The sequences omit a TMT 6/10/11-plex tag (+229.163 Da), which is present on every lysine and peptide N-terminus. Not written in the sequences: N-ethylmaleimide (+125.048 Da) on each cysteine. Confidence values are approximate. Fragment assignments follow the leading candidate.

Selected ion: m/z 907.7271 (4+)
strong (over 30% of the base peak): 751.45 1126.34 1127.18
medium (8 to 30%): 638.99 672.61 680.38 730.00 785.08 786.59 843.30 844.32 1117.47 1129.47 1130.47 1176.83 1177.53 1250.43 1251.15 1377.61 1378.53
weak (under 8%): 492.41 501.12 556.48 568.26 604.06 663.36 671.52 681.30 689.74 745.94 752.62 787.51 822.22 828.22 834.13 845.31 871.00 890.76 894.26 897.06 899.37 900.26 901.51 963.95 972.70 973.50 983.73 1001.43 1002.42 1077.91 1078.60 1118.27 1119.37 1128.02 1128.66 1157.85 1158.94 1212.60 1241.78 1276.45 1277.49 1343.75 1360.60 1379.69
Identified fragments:
m/z 1343.75: y8
m/z 672.61: y8²⁺
m/z 730.00: y9²⁺
m/z 786.59: y10²⁺
m/z 1126.34: y15²⁺
m/z 751.45: y15³⁺
m/z 1176.83: y16²⁺
m/z 785.08: y16³⁺
m/z 1250.43: y17²⁺
m/z 680.38: b4
m/z 843.30: b5
m/z 1001.43: b7
m/z 1129.47: b8
m/z 1276.45: b9
m/z 638.99: b9²⁺
m/z 1377.61: b10
m/z 1360.60: b10-NH3
m/z 681.30: b4+i
m/z 844.32: b5+i
m/z 1277.49: b9+i
m/z 1378.53: b10+i
Rank 1: YESAYGTQFTPCQLLLDHANNSSKK (prob. 0.99)
Mods: only the fixed ones
Formula: C153[13C]12H254N37[15N]3O49S
Calculated monoisotopic mass: 3626.8648 Da
Bond coverage: 9 of 24
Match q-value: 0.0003
From protein: Trifunctional enzyme subunit alpha, mitochondrial (Hadha, Q8BMS1)
Position in protein: 736-760
Species: Mus musculus
Order not shown by the fragments: Y1-A4, G6-T7, P11-L15, H18-K25

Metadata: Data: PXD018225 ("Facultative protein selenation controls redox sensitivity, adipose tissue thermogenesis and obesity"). This one is from Mus musculus. Digest: trypsin. Fragmentation: CID; instrument: LTQ Orbitrap Velos. MS2 resolution: low (0.5 m/z tolerance).